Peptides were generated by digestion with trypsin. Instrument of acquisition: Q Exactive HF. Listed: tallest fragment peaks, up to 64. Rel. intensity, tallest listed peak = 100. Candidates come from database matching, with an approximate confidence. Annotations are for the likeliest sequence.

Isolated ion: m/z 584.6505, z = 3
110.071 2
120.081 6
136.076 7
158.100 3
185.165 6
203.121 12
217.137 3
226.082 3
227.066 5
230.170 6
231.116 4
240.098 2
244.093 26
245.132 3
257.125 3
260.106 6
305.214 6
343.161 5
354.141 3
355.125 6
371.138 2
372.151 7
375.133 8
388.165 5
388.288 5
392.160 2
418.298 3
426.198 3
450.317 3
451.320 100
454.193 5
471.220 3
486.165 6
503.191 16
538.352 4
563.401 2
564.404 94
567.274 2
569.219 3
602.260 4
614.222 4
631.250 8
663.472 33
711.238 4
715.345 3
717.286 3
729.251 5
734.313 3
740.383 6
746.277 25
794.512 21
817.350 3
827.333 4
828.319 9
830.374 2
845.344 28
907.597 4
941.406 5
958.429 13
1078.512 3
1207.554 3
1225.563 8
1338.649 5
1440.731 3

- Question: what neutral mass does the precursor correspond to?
  The calculation (m/z − 1.00728) × 3 returns 1750.930 Da.

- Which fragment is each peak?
  451.320 y1, 564.404 y2, 663.472 y3, 794.512 y4, 907.597 y5, 244.093 b2, 375.133 b3, 503.191 b4, 631.250 b5, 746.277 b6, 845.344 b7, 958.429 b8, 226.082 b2-18, 227.066 b2-17, 486.165 b4-17, 614.222 b5-17, 729.251 b6-17, 827.333 b7-18, 828.319 b7-17, 941.406 b8-17, 817.350 a7, 203.121 int(MV-28), 217.137 int(IM-28), 231.116 int(MV), 245.132 int(IM), 257.125 int(QQ), 260.106 int(QM), 343.161 int(QDV), 372.151 int(QQD), 388.165 int(QMQ), 471.220 int(QQDV), 305.214 intact tag

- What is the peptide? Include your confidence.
  DQMQQDVIMVLK(+304.21)
Confidence in the match: almost certain, 98%

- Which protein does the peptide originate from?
  Neurobeachin (Nbea, A0A8I6AP41), residues 2591 to 2602.

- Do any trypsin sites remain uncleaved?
  Zero missed sites.